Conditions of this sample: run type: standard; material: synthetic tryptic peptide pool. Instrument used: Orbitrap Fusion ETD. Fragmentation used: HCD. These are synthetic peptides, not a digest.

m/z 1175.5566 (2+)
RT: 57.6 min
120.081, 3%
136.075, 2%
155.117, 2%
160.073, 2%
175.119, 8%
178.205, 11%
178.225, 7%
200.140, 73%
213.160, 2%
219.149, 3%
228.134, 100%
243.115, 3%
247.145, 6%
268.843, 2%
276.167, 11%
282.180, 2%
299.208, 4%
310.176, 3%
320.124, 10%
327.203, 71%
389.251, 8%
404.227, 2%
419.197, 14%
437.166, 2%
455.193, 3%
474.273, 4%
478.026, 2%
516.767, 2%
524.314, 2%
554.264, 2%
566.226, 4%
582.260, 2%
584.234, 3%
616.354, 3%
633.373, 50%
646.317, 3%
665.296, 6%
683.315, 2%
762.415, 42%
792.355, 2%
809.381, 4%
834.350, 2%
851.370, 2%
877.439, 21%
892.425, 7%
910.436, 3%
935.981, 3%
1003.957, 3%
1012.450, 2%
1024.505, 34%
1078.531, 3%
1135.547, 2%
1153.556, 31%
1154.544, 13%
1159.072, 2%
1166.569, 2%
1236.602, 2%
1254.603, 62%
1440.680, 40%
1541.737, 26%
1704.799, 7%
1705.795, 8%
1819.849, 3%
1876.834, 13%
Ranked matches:
#1 NIVFGDYTWTEFDEPFLTR: very strong, 99%
Theoretical neutral mass: 2349.0954 Da
Mass error: +1.4 ppm
Explained intensity: 91%
Bonds covered: 15 of 18
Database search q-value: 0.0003
Precursor neutral mass: 2349.099 Da
Specificity: one end was not made by the enzyme
Ions assigned: 175.119 y1 | 276.167 y2 | 389.251 y3 | 633.373 y5 | 762.415 y6 | 877.439 y7 | 1024.505 y8 | 1153.556 y9 | 1254.603 y10 | 1440.680 y11 | 1541.737 y12 | 1704.799 y13 | 1876.834 y15 | 1012.450 y16(2+) | 228.134 b2 | 327.203 b3 | 474.273 b4 | 646.317 b6 | 809.381 b7 | 910.436 b8 | 616.354 y5-NH3 | 1135.547 y9-H2O | 1236.602 y10-H2O | 1003.957 y16-NH3(2+) | 310.176 b3-NH3 | 792.355 b7-NH3 | 892.425 b8-H2O | 200.140 a2 | 299.208 a3 | 1166.569 p-H2O(2+) | 213.160 int IV | 219.149 int VF-CO | 247.145 int VF | 320.124 int FGD | 419.197 int VFGD | 437.166 int GDYT | 566.226 int DYTW | 120.081 F immonium | 136.075 Y immonium | 1154.544 y9 M+1 | 1705.795 y13 M+1